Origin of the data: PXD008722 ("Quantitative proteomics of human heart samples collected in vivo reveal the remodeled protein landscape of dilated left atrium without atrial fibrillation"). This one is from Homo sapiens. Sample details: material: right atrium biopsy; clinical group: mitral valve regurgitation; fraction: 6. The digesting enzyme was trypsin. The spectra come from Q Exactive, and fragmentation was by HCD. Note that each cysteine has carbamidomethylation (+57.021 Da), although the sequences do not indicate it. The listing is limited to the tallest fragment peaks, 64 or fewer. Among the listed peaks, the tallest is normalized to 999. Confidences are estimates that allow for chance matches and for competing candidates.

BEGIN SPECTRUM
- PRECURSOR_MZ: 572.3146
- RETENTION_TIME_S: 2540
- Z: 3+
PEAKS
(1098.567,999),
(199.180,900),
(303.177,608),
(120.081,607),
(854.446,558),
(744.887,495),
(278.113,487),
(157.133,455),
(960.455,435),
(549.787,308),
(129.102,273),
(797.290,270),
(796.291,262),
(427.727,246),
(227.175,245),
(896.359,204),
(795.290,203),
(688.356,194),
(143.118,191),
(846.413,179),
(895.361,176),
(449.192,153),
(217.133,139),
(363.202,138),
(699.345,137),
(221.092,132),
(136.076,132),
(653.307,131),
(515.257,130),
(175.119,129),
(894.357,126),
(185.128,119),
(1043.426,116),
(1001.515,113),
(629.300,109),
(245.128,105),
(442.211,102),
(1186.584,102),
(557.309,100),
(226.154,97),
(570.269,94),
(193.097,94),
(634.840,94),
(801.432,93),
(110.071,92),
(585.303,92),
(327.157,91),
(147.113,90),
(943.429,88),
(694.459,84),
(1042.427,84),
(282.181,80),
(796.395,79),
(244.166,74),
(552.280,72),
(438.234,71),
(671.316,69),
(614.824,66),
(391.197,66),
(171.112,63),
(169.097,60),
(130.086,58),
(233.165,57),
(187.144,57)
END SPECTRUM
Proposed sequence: IIGYGLPFPKNPDQR (confident)
Modifications: none | Chemical formula: C80H123N21O21 | Monoisotopic mass: 1713.9202 Da | Error: +1.0 ppm | Source protein: DnaJ homolog subfamily B member 4 (DNAJB4, Q9UDY4) | Measured neutral mass: 1713.922 Da | Order not fixed by the main ion series: G3-Y4, G5-L6, P9-K10, P12-D13
Peak assignments: F immonium (120.081), Y immonium (136.076), int IG-CO (143.118), int IG (171.112), y1 (175.119), int GY-CO (193.097), a2 (199.180), int PF-CO (217.133), int GY (221.092), int PK (226.154), b2 (227.175), int PF (245.128), int GYG (278.113), y2 (303.177), int IGYG (391.197), y7++ (427.727), y4 (515.257), y9++ (549.787), int PKNPD (552.280), y5 (629.300), y11++ (634.840), y13++ (744.887), y7 (854.446), y8 (1001.515), y9 (1098.567)